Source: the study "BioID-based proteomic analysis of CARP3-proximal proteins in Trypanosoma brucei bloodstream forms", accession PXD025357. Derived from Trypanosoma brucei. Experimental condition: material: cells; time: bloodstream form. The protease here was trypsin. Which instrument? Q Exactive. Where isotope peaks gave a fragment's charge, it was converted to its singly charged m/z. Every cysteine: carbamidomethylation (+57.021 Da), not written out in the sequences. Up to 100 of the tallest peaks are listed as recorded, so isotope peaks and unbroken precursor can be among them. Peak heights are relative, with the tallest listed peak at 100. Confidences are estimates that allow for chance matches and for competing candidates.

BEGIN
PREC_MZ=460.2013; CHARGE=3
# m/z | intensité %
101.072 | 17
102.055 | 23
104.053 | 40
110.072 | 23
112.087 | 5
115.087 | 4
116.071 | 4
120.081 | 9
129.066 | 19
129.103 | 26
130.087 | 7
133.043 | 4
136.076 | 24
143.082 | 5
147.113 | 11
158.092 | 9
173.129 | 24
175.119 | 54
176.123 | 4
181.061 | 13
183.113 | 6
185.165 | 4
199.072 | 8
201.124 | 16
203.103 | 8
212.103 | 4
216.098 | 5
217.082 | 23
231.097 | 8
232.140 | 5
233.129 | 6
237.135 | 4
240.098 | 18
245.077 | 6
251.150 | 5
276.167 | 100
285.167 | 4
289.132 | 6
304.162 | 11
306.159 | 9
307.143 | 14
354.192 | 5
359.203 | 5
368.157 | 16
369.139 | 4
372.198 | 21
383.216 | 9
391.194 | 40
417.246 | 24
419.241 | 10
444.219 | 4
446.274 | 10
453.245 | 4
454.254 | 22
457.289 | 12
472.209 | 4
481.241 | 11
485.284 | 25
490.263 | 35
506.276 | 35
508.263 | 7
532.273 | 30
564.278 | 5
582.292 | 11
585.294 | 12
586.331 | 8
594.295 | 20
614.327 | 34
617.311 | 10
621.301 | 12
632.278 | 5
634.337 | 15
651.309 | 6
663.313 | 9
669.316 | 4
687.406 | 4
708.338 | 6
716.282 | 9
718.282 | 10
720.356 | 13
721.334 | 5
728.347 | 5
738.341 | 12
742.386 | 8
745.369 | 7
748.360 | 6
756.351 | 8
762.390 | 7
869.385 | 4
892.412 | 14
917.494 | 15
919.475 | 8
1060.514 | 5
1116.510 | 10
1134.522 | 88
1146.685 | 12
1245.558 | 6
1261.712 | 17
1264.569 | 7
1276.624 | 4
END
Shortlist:
#1 DEGREEMDIER [0.99]
Modifications: none | Monoisotopic mass: 1377.5831 Da | Precursor error: -0.7 ppm | Share of listed intensity explained: 26% | From protein: Syntaxin, putative (Tb09.211.3920, Q38DB7) | Protein's organism: Trypanosoma brucei | Observed mass: 1377.582 Da | Order not shown by the fragments: D1-E2, G3-E6
Annotated peaks: y1 = 175.119 | y2 = 304.162 | y3 = 417.246 | y4 = 532.273 | y5 = 663.313 | y9 = 1134.522 | b2 = 245.077 | b6 = 716.282 | y1-NH3 = 158.092 | y9-H2O = 1116.510 | y10-H2O = 1245.558 | a2 = 217.082 | immonium E = 102.055 | immonium M = 104.053 | immonium R-NH3 = 112.087 | y1+i = 176.123